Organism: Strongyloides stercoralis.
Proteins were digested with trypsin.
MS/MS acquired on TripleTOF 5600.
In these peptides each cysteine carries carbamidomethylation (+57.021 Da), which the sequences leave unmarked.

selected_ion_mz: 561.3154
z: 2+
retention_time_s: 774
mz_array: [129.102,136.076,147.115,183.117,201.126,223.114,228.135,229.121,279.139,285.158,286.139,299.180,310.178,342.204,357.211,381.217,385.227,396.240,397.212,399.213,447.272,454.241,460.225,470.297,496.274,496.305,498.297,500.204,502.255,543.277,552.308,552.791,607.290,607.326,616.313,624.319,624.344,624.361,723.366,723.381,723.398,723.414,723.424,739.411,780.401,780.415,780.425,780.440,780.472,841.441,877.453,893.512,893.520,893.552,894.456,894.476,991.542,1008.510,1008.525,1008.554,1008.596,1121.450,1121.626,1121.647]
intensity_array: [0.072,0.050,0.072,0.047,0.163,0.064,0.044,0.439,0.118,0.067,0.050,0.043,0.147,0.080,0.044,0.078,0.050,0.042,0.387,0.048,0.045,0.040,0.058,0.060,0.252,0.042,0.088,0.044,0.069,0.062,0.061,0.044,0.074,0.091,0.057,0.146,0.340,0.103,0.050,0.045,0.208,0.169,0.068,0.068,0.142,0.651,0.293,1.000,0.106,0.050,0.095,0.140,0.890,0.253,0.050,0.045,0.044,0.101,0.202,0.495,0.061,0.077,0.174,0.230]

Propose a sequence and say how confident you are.
LDLGVQVSYK
Match confidence: confident, 99%

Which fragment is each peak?
147.115 is y1; 310.178 is y2; 397.212 is y3; 496.274 is y4; 624.344 is y5; 723.398 is y6; 780.425 is y7; 893.512 is y8; 1008.525 is y9; 229.121 is b2; 342.204 is b3; 498.297 is b5; 129.102 is y1-18; 381.217 is b4-18; 201.126 is a2; 470.297 is a5; 552.308 is prec-18(2+); 552.791 is prec-17(2+); 1121.626 is prec; 285.158 is internal-GVQ; 286.139 is internal-DLG; 136.076 is imm(Y)